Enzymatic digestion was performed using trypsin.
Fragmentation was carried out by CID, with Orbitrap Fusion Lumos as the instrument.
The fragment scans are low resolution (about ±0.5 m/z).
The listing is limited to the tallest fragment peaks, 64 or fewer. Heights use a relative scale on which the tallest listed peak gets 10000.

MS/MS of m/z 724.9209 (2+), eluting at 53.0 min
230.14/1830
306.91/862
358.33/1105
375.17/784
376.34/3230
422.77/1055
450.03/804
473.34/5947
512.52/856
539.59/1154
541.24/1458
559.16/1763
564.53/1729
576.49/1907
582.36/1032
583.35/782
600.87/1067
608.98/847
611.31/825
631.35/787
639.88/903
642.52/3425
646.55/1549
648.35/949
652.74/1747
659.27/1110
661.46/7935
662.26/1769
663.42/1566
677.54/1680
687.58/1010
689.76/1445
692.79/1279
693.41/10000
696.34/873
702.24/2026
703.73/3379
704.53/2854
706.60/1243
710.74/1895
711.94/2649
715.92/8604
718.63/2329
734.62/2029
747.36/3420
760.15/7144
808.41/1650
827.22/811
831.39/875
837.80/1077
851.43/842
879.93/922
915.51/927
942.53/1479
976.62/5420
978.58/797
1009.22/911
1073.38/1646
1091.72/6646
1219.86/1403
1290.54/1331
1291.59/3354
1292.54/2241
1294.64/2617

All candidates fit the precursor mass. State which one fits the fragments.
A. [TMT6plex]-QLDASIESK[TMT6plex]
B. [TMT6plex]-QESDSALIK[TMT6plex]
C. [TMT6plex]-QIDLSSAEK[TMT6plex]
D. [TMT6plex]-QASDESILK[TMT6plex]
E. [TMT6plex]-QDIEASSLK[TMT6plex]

[TMT6plex]-QDIEASSLK[TMT6plex], candidate E.

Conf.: 0.98
Labelled peaks: 715.92 precursor-18^2, 1091.72 y8, 473.34 b2, 976.62 y7, 376.34 y1, 734.62 y5, 576.49 y3, 942.53 b7-18, 358.33 b1